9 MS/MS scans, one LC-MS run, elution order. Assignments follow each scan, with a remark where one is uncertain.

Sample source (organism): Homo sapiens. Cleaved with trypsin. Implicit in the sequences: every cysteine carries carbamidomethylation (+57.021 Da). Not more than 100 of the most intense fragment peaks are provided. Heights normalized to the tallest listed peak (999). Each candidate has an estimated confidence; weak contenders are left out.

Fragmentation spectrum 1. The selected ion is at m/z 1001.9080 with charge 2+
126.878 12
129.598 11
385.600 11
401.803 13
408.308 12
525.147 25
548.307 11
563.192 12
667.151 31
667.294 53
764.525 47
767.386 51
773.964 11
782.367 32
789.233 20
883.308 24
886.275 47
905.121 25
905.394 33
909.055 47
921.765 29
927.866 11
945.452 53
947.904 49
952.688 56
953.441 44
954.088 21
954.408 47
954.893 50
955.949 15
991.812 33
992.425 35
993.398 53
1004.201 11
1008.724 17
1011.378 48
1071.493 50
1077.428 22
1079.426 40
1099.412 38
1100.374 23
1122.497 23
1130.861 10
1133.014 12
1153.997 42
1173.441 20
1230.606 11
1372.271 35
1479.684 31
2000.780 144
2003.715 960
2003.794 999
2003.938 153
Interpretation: DGSGGASGT(ph)LQPSSGGGSSNSR
Posterior probability: 30%
Other contenders: DGSGGAS(ph)GTLQPSSGGGSSNSR, 20%; DGS(ph)GGASGTLQPSSGGGSSNSR, 5%
Too few site-determining ions to place the modification firmly.
Observed mass: 2001.801 Da
Fragment ions for the first candidate:
b10 883.308
y11 992.425
precursor-NH3 2+ 993.398
b11 1011.378

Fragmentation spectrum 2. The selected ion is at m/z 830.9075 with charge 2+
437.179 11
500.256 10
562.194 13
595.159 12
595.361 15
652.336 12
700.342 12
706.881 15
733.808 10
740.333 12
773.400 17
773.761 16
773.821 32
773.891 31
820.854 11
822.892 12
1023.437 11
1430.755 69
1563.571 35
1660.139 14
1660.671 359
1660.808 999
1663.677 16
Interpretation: DDPY(ph)RPAKPVPTPK
Posterior probability: 55%
Observed mass: 1659.800 Da
Fragment ions:
y12-H2O 2+ 706.881
y13 2+ 773.400
b8 1023.437
y12 1430.755
precursor 1660.808

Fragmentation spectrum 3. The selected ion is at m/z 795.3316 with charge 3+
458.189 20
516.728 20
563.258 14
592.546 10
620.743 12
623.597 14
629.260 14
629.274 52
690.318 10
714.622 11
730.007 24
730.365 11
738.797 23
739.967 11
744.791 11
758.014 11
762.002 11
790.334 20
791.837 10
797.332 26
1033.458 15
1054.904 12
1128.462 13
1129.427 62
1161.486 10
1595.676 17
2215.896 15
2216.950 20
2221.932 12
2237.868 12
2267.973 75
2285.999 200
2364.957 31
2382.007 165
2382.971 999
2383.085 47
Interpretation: APDSTLRS(ph)PSS(ph)PIHEEDEEK
Posterior probability: 45%
Other contenders: APDS(ph)TLRSPSS(ph)PIHEEDEEK, 15%; APDSTLRS(ph)PS(ph)SPIHEEDEEK, 10%; APDST(ph)LRSPSS(ph)PIHEEDEEK, 5%
Too few site-determining ions to place the modification firmly.
Observed mass: 2382.973 Da
Fragment ions for the first candidate:
y7 2+ 458.189
y9 2+ 563.258
y12 2+ 738.797
b11-H3PO4 1161.486
y18 2215.896
b19 2237.868

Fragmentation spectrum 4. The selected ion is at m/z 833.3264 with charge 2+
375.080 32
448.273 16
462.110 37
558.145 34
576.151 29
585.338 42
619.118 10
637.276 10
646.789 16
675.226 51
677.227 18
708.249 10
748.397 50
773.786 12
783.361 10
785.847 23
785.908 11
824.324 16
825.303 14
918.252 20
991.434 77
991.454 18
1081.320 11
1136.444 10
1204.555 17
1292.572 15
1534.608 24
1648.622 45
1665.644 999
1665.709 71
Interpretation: MY(ph)SNVY(ph)YHITSK
Posterior probability: 98%
Precursor mass error: +2.1 ppm | Observed mass: 1664.638 Da
Fragment ions:
b2 375.080
y4 448.273
b3 462.110
b4-H2O 558.145
b4 576.151
y5 585.338
y10-H2O 2+ 637.276
b5 675.226
b10-NH3 2+ 708.249
y6 748.397
precursor-H2O 2+ 824.324
b6 918.252
y7 991.434
b7 1081.320
y9 1204.555
y11 1534.608
precursor 1665.644

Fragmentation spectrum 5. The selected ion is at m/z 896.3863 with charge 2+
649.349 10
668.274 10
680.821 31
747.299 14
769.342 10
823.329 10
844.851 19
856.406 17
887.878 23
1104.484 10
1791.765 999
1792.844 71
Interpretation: DLAASDDY(ph)RGCLDLK
Posterior probability: 60%
Observed mass: 1790.758 Da
Fragment ions:
b14 2+ 823.329
precursor-NH3 2+ 887.878
y8 1104.484
precursor 1791.765

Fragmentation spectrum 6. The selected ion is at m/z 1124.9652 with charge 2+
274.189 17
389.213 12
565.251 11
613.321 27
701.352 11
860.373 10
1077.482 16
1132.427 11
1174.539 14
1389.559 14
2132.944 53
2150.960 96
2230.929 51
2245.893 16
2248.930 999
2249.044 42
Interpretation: LQELESCSGLGSTS(ph)DDTDVR
Posterior probability: 30%
Other contenders: LQELESCSGLGS(ph)TSDDTDVR, 25%; LQELESCSGLGST(ph)SDDTDVR, 20%; LQELESCSGLGSTSDDT(ph)DVR, 10%
Too few site-determining ions to place the modification firmly.
Observed mass: 2247.916 Da
Fragment ions for the first candidate:
y2 274.189
y3 389.213
b5 613.321
b7 860.373
y10 1132.427
b11 1174.539
y13 1389.559
precursor 2248.930

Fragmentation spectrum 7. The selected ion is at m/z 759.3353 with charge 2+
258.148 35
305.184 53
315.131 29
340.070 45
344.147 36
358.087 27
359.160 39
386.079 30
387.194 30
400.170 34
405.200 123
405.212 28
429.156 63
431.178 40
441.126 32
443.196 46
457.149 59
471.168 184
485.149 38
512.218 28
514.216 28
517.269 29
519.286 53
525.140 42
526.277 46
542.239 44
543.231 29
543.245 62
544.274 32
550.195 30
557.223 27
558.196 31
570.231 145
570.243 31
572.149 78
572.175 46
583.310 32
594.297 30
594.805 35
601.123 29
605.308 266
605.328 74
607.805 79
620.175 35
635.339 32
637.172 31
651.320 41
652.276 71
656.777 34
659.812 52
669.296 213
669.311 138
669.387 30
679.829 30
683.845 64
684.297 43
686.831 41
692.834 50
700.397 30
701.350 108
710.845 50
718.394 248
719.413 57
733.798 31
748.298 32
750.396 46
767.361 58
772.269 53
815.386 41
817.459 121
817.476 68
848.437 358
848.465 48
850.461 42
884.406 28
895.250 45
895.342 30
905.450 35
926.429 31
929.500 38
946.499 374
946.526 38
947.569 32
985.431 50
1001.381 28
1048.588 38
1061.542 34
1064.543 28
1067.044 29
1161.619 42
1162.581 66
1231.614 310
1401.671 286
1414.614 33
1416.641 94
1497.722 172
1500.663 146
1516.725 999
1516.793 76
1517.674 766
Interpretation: TSS(ph)TDEVLSLEEK
Posterior probability: 70%
Other contenders: TS(ph)STDEVLSLEEK, 20%
Too few site-determining ions to place the modification firmly.
Observed mass: 1516.656 Da
Fragment ions for the first candidate:
y2-H2O 258.148
b4-H3PO4 359.160
y3-H2O 387.194
y3 405.200
b5 572.149
y5 605.308
y11-NH3 2+ 656.777
y12-H3PO4 2+ 659.812
y6-H2O 700.397
y6 718.394
b8-H3PO4 815.386
y7 817.459
b8-H2O 895.342
y8-NH3 929.500
y8 946.499
y9 1061.542
y10 1162.581
y11-H3PO4 1231.614
y12 1416.641

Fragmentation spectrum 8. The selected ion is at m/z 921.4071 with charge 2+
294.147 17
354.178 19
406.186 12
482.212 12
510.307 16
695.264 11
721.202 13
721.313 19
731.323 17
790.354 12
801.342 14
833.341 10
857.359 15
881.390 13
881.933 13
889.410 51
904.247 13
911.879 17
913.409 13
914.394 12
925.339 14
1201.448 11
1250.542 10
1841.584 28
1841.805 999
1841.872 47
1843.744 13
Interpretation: KNEGVIEFVSY(ph)SDM(ox)K
Posterior probability: 45%
Other contenders: KNEGVIEFVS(ph)YSDM(ox)K, 25%; KNEGVIEFVSYS(ph)DM(ox)K, 20%
Too few site-determining ions to place the modification firmly.
Observed mass: 1840.800 Da
Fragment ions for the first candidate:
y2 294.147
b3-H2O 354.178
y14 2+ 857.359
precursor-CH4SO 2+ 889.410
y7 925.339
y9 1201.448
y10-CH4SO 1250.542
precursor 1841.805

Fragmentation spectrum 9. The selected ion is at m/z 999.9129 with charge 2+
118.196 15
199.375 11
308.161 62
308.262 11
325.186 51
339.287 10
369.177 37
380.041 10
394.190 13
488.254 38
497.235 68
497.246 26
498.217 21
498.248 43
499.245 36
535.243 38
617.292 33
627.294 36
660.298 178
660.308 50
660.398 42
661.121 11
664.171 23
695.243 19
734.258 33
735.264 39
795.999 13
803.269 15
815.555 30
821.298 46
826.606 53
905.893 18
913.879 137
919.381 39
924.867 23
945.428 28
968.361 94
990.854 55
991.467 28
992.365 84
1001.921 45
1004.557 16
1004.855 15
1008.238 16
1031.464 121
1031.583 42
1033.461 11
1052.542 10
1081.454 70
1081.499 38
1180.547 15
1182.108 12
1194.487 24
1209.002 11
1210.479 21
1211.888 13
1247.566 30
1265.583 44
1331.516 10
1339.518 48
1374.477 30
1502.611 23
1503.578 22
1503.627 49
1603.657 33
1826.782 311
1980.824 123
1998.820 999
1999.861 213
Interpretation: GDPQVYEELFSY(ph)SCPK
Posterior probability: 98%
Precursor mass error: -0.3 ppm | Observed mass: 1997.811 Da
Fragment ions:
internal PQV 325.186
internal PQVY 488.254
b5 497.235
internal YEEL 535.243
internal PQVYE 617.292
b6 660.298
y5 734.258
y6-H2O 803.269
y6 821.298
y14 2+ 913.879
y7 968.361
b9 1031.464
y8 1081.454
y9 1210.479
b11-H2O 1247.566
b11 1265.583
y10 1339.518
y11 1502.611
y14 1826.782
precursor 1998.820